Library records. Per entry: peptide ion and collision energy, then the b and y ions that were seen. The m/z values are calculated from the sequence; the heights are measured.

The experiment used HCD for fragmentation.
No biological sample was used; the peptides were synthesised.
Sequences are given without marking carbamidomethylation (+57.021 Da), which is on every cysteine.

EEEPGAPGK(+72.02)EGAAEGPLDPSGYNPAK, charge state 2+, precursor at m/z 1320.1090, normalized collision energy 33
* 147.113:8 (y1)
* 315.203:45 (y3)
* 429.246:21 (y4)
* 833.415:100 (y8)
* 1158.579:12 (y11)
* 1215.600:20 (y12)

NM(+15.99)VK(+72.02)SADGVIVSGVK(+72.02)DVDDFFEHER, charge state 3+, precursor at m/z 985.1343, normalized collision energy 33
* 175.119:20 (y1)
* 262.086:100 (b2)
* 304.162:10 (y2)
* 361.154:34 (b3)
* 432.704:3 (y6++)
* 441.220:24 (y3)
* 495.732:4 (b9++)
* 552.274:3 (b10++)
* 561.270:11 (b4)
* 570.263:16 (y4)
* 648.302:4 (b5)
* 717.331:17 (y5)
* 719.339:3 (b6)
* 754.836:12 (y11++)
* 804.370:3 (y12++)
* 832.881:4 (y13++)
* 834.366:5 (b7)
* 864.400:39 (y6)
* 876.397:9 (y14++)
* 891.388:8 (b8)
* 925.931:9 (y15++)
* 979.427:23 (y7)
* 990.456:19 (b9)
* 1094.454:37 (y8)
* 1103.540:4 (b10)
* 1193.522:28 (y9)
* 1297.125:4 (y22++)
* 1308.549:45 (y10)
* 1508.665:41 (y11)
* 1607.734:7 (y12)
* 1664.755:21 (y13)
* 1751.787:38 (y14)
* 1850.856:15 (y15)
* 1963.940:7 (y16)

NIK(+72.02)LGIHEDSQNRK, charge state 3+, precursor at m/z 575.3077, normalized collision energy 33
* 147.113:8 (y1)
* 228.134:14 (b2)
* 428.250:10 (b3)
* 507.242:36 (y8++)
* 563.784:4 (y9++)
* 592.294:52 (y10++)
* 632.347:17 (y5)
* 648.836:53 (y11++)
* 654.333:7 (b11++)
* 747.374:16 (y6)
* 748.894:100 (y12++)
* 805.436:2 (y13++)
* 876.417:25 (y7)
* 1013.476:28 (y8)
* 1183.581:10 (y10)
* 1307.659:9 (b11)

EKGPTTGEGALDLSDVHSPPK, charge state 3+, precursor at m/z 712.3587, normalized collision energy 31
* 147.113:51 (y1)
* 171.113:42 (y3++)
* 244.166:16 (y2)
* 258.145:26 (b2)
* 315.166:13 (b3)
* 336.172:6 (b7++)
* 412.219:25 (b4)
* 490.264:1 (y9++)
* 513.267:100 (b5)
* 521.264:1 (b11++)
* 565.309:15 (y5)
* 604.320:5 (y11++)
* 614.314:12 (b6)
* 761.381:13 (y15++)
* 779.405:34 (y7)
* 785.883:6 (b16++)
* 811.905:15 (y16++)
* 854.413:8 (b17++)
* 946.455:9 (b19++)
* 979.521:27 (y9)
* 1269.632:5 (b13)
* 1278.669:3 (y12)
* 1464.733:1 (y14)

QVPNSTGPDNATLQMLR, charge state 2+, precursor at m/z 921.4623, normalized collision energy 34
* 175.119:100 (y1)
* 228.134:10 (b2)
* 288.203:97 (y2)
* 325.187:5 (b3)
* 439.230:6 (b4)
* 1010.454:8 (b10)
* 1182.539:5 (b12)
* 1295.623:11 (b13)

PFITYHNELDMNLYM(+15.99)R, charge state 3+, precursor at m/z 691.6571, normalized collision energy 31
* 175.119:73 (y1)
* 245.128:100 (b2)
* 322.154:20 (y2)
* 358.213:26 (b3)
* 380.195:12 (b6++)
* 437.216:27 (b7++)
* 459.260:19 (b4)
* 485.218:23 (y3)
* 501.738:38 (b8++)
* 615.793:25 (b10++)
* 712.345:23 (y5)
* 726.324:13 (y11++)
* 738.335:2 (b12++)
* 759.382:12 (b6)
* 843.385:29 (y6)
* 858.379:25 (y13++)
* 873.425:3 (b7)
* 914.921:15 (y14++)
* 958.412:38 (y7)
* 988.456:23 (y15++)
* 1002.468:16 (b8)
* 1071.496:9 (y8)
* 1200.539:11 (y9)
* 1230.579:1 (b10)
* 1314.582:23 (y10)
* 1361.620:1 (b11)
* 1715.752:2 (y13)

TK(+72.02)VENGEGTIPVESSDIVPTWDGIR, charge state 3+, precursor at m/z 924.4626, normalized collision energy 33
* 175.119:39 (y1)
* 201.123:19 (b3++)
* 288.203:7 (y2)
* 302.171:17 (b2)
* 345.224:44 (y3)
* 401.239:14 (b3)
* 422.719:4 (y7++)
* 460.251:5 (y4)
* 530.282:6 (b4)
* 646.331:12 (y5)
* 844.431:100 (y7)
* 943.500:34 (y8)
* 1056.584:16 (y9)
* 1101.542:9 (b10)
* 1121.553:10 (y21++)
* 1171.611:18 (y10)
* 1258.643:7 (y11)
* 1345.675:9 (y12)
* 1474.717:14 (y13)
* 1573.786:5 (y14)
* 1670.838:17 (y15)

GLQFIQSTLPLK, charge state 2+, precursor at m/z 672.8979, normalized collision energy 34
* 147.113:44 (y1)
* 171.113:43 (b2)
* 260.197:16 (y2)
* 299.171:43 (b3)
* 357.250:100 (y3)
* 446.240:24 (b4)
* 470.334:18 (y4)
* 658.413:21 (y6)
* 786.472:32 (y7)
* 899.556:36 (y8)
* 1046.625:32 (y9)